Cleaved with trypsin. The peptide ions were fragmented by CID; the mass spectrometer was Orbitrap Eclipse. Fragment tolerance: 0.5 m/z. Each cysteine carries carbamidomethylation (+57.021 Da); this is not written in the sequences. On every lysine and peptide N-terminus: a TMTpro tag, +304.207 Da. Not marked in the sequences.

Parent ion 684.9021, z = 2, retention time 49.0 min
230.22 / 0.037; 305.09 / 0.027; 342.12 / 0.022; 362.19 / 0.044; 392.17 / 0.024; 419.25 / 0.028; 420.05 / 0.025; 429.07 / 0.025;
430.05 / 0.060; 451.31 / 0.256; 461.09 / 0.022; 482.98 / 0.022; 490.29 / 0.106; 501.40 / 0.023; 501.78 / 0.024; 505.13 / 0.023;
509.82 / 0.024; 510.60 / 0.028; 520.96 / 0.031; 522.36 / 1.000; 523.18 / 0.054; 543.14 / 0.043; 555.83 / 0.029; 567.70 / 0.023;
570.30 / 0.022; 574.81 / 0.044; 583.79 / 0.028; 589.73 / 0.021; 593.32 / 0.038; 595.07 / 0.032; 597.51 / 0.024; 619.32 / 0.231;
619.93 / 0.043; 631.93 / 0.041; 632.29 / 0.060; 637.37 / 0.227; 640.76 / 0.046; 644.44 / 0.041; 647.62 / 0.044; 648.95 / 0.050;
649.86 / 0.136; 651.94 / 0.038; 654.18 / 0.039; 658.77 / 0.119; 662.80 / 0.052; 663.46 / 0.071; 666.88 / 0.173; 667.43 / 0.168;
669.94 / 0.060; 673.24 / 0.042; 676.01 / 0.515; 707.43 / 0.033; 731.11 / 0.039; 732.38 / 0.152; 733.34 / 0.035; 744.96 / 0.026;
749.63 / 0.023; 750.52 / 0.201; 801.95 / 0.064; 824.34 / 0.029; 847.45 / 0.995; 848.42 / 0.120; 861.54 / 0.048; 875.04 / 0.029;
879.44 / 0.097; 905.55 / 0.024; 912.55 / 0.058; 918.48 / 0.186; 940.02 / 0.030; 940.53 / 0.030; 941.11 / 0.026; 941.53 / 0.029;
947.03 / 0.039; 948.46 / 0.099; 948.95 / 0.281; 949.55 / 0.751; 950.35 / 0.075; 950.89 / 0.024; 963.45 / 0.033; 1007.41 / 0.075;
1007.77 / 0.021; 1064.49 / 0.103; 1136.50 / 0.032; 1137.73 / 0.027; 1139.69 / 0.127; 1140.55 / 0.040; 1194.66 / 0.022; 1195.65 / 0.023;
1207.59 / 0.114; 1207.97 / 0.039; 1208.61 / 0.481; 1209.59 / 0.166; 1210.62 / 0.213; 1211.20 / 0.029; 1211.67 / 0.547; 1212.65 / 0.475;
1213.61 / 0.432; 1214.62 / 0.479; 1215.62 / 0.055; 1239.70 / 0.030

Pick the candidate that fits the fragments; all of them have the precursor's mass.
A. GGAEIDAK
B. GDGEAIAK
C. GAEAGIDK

A - GGAEIDAK.

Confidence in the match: almost certain, 99%
Fragment annotation: y2 522.36; b6 847.45; prec-H2O 2+ 676.01; y1 451.31; b4 619.32; y3 637.37; y4 750.52; b7 918.48; b5 732.38; b6 isotope 848.42; b3 490.29; y5 879.44; y2 isotope 523.18; y5-H2O 861.54; b1 362.19; b2 419.25